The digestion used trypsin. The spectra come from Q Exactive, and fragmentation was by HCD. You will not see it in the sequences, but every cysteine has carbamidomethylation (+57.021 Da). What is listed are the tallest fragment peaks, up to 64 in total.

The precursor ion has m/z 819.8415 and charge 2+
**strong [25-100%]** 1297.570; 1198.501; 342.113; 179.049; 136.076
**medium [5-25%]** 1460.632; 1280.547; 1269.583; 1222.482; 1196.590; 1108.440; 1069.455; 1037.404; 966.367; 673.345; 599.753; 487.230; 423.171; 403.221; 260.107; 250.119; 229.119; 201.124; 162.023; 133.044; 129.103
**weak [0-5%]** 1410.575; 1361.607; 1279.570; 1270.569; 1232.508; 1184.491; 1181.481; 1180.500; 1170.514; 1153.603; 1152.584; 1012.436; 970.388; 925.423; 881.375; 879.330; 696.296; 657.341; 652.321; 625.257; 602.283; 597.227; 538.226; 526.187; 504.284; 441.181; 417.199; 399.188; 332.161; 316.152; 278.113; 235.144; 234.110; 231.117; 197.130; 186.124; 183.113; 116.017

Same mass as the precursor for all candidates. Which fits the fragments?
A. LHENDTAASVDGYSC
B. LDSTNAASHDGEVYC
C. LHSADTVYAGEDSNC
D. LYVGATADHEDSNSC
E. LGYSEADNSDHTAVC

B, which is LDSTNAASHDGEVYC.

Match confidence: 99%
Peak annotations: [(179.049, "y1"), (342.113, "y2"), (441.181, "y3"), (879.330, "y7"), (966.367, "y8"), (1037.404, "y9"), (1108.440, "y10"), (1222.482, "y11"), (1410.575, "y13"), (229.119, "b2"), (316.152, "b3"), (417.199, "b4"), (602.283, "b6"), (1012.436, "b10"), (1069.455, "b11"), (1198.501, "b12"), (599.753, "b12++"), (1297.570, "b13"), (1460.632, "b14"), (423.171, "y3-H2O"), (399.188, "b4-H2O"), (1180.500, "b12-H2O"), (1181.481, "b12-NH3"), (1279.570, "b13-H2O"), (1280.547, "b13-NH3"), (201.124, "a2"), (133.044, "imm C(cam)"), (136.076, "imm Y")]